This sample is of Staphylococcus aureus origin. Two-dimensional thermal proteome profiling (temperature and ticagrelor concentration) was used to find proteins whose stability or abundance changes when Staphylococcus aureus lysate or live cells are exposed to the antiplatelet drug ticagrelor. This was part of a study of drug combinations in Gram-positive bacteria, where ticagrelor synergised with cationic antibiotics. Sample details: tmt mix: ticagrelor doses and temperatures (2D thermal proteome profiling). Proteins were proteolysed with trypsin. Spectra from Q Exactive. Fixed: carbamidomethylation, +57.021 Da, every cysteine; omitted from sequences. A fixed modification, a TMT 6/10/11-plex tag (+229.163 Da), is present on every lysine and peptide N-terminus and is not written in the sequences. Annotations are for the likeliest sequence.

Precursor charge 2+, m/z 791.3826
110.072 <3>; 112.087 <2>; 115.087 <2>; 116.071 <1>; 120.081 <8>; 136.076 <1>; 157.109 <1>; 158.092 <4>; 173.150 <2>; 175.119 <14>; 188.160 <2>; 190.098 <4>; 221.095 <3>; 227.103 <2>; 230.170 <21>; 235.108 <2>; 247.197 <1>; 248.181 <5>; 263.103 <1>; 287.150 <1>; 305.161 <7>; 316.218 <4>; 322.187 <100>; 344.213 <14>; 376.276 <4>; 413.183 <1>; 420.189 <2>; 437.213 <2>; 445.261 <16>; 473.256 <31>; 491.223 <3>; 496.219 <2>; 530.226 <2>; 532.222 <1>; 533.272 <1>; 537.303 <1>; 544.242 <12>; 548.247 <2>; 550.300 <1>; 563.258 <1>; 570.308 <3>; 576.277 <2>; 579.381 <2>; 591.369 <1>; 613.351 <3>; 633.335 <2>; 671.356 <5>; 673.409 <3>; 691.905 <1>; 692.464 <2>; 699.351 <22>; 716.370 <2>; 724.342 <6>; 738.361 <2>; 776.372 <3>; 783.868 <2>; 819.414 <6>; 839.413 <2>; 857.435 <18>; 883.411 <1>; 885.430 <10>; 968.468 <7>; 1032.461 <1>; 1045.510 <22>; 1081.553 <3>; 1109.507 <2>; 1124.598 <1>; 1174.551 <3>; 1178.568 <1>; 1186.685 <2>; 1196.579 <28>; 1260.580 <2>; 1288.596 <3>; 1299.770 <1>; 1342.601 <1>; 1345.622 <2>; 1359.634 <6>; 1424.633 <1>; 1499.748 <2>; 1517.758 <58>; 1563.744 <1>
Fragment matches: 112.087: imm R-NH3; 120.081: imm F; 157.109: y1-H2O; 158.092: y1-NH3; 175.119: y1; 227.103: int. EP; 230.170: tag ion; 235.108: int. DF-CO; 263.103: int. DF; 305.161: y2-NH3; 316.218: a1; 322.187: y2; 344.213: b1; 413.183: int. PEW; 420.189: y3-NH3; 437.213: y3; 445.261: a2; 473.256: b2; 533.272: y4-NH3; 550.300: y4; 570.308: b3; 633.335: y5-CH4SO; 671.356: a4; 699.351: b4; 819.414: y6-CH4SO; 857.435: a5; 883.411: y6; 885.430: b5; 968.468: b6-CH4SO; 1032.461: b6; 1045.510: y8-CH4SO; 1081.553: b7-CH4SO; 1109.507: y8; 1174.551: y9-CH4SO; 1196.579: b8-CH4SO; 1260.580: b8
Putative peptide: NEPEWM(+15.99)LDFR
Estimated probability: 99%
Close rivals: none close
PTMs: oxidation on M6 | Chemical formula: C68[13C]4H105N16[15N]O21S | Share of listed intensity explained: 69% | Bonds covered: 9 of 9 | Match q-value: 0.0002 | From protein: Iron-sulfur cluster assembly SufBD family protein SAV0846 (SAV0846, Q99VF9) | Neutral mass: 1580.751 Da | Order not shown by the fragments: none